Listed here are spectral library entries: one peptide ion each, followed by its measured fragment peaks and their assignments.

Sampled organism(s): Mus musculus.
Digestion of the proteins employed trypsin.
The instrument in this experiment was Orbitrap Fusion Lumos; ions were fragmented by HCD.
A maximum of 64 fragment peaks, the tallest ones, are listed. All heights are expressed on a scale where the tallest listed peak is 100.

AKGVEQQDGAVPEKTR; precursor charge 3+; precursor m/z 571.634
{630.357, 100} "y5"
{129.102, 94}
{315.682, 46} "y5^2"
{550.301, 44}
{914.571, 40}
{565.633, 34} "p-H2O^3"
{643.414, 32}
{984.466, 31} "b10"
{178.265, 27}
{565.300, 26}
{757.892, 24} "y14^2 iso1"
{563.292, 21}
{757.390, 16} "y14^2"
{560.556, 15}
{1083.537, 14} "b11"
{561.066, 13}
{560.303, 13}
{913.436, 12} "b9"
{1014.652, 11}
{560.815, 11}
{175.120, 11} "y1"
{562.866, 11}
{857.481, 11} "y8"
{556.309, 10}
{147.113, 10}
{559.626, 10}
{1013.642, 10}
{533.307, 9} "y4"
{679.336, 9} "y12^2"
{551.633, 9}
{548.287, 8}
{858.466, 8}
{183.149, 8}
{365.219, 8} "y6^2"
{499.328, 7}
{129.092, 7}
{549.798, 7}
{209.059, 7}
{996.088, 7}
{489.071, 7}
{404.262, 6} "y3"
{123.879, 6}
{147.017, 5}
Estimated probability: 0.99